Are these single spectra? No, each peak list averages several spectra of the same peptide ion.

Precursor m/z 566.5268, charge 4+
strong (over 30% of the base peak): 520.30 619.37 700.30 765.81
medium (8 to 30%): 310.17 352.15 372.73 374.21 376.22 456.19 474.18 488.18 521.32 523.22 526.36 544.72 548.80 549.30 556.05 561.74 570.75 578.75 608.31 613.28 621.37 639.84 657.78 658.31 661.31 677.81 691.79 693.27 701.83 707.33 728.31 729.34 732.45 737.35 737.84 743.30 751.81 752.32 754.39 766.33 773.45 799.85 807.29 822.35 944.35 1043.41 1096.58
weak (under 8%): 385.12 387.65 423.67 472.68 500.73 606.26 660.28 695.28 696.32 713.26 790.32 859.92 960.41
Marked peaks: 520.30 is y4; 619.37 is y5; 732.45 is y6; 578.75 is b9^2; 691.79 is b11-H2O^2; 944.35 is b7; 807.29 is b6; 310.17 is y2; 608.31 is y15^3; 1043.41 is b8; 472.68 is b7^2
Top hit: NYYHDNHVIQ(+0.98)DMLVPLYK
Confidence in the match: 99%
Other possibilities: n/a
Modified residues: deamidation on Q10
Chemical formula: C104H151N25O30S
Theoretical neutral mass: 2262.0779 Da
Backbone bonds with an ion: 9 of 17
Residues the ladder does not order: N1-Y3, H4-N6, Q10-M12, P15-L16, Y17-K18

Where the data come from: Biological source: Zea mays. Fragmentation | CID.